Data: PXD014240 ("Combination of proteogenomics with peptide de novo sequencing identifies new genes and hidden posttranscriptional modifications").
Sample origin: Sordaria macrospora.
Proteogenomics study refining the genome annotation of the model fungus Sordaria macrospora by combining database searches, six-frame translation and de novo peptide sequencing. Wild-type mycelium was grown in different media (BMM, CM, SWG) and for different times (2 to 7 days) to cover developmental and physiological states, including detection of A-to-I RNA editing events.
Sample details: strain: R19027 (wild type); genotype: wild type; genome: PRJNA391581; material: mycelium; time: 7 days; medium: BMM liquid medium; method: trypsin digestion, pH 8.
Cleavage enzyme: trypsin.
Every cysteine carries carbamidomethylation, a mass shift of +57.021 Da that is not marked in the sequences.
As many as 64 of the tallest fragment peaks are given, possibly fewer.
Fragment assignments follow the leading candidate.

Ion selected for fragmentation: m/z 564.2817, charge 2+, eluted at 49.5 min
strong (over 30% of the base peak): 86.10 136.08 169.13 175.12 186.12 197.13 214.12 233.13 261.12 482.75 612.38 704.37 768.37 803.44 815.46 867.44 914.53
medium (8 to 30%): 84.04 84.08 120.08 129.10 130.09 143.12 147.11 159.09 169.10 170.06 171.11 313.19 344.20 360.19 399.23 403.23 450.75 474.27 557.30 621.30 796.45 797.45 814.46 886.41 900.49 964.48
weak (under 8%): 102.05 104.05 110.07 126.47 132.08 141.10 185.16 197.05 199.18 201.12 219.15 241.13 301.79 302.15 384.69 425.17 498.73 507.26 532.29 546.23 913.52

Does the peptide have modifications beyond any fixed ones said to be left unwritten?
Yes. The peptide carries the following: oxidation on M5.

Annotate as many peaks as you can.
175.12 (y1) | 403.23 (y3) | 474.27 (y4) | 621.30 (y5) | 768.37 (y6) | 384.69 (y6²⁺) | 867.44 (y7) | 482.75 (y8²⁺) | 261.12 (b2) | 360.19 (b3) | 507.26 (b4) | 557.30 (y5-CH4SO) | 302.15 (y5-H2O²⁺) | 704.37 (y6-CH4SO) | 803.44 (y7-CH4SO) | 900.49 (y8-CH4SO) | 450.75 (y8-CH4SO²⁺) | 233.13 (a2) | 344.20 (int(PVF)) | 84.04 (imm(E-H2O)) | 102.05 (imm(E)) | 104.05 (imm(M)) | 120.08 (imm(F)) | 136.08 (imm(Y))

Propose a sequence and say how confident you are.
#1 YPVFM(ox)AVER, probability 0.99

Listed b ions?
b2, b3 and b4.

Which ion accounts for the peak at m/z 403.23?
m/z 403.23 is y3: the last 3 residues (VER), charge 1+.

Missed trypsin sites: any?
No missed sites.

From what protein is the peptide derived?
Glycerol-3-phosphate dehydrogenase [NAD(+)] (SMACR_01427, A0A8S8ZVL7), residues 502 to 510.